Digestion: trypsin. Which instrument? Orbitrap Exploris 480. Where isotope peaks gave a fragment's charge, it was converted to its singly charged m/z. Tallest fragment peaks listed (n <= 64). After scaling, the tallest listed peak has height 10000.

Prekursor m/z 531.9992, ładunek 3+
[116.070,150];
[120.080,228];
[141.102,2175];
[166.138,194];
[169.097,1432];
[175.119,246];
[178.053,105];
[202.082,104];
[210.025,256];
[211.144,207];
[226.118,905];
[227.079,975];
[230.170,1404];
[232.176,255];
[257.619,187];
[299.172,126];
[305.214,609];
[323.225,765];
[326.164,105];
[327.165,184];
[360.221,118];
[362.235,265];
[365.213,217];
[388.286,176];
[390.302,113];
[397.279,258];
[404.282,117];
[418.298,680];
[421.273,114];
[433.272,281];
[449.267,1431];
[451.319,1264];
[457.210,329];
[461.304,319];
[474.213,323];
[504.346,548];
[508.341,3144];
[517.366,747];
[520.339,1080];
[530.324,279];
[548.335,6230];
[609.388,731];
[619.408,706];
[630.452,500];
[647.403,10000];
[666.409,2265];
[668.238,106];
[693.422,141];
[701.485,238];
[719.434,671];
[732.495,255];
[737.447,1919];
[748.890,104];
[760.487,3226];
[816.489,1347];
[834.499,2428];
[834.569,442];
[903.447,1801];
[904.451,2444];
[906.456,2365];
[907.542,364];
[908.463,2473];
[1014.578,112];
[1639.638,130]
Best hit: (+304.21)-GSVVLPAGTGK(+304.21) (confidence 0.99)
Mods: a TMTpro tag on the N-terminus and a TMTpro tag on K11; Error: +0.7 ppm; Cleavages seen: 10 of 10; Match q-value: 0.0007; Measured neutral mass: 1592.976 Da; Order not shown by the fragments: none
Peaks accounted for: int PA-CO at 141.102 | int PA at 169.097 | int LP at 211.144 | int PAG at 226.118 | whole tag at 305.214 | int PAGT at 327.165 | y5-H2O 2+ at 360.221 | b1 at 362.235 | a2 at 421.273 | b2 at 449.267 | y1 at 451.319 | y2 at 508.341 | a3 at 520.339 | b3-H2O at 530.324 | b3 at 548.335 | y3 at 609.388 | a4 at 619.408 | b4 at 647.403 | y4 at 666.409 | y5-H2O at 719.434 | a5 at 732.495 | y5 at 737.447 | b5 at 760.487 | y6-H2O at 816.489 | y6 at 834.499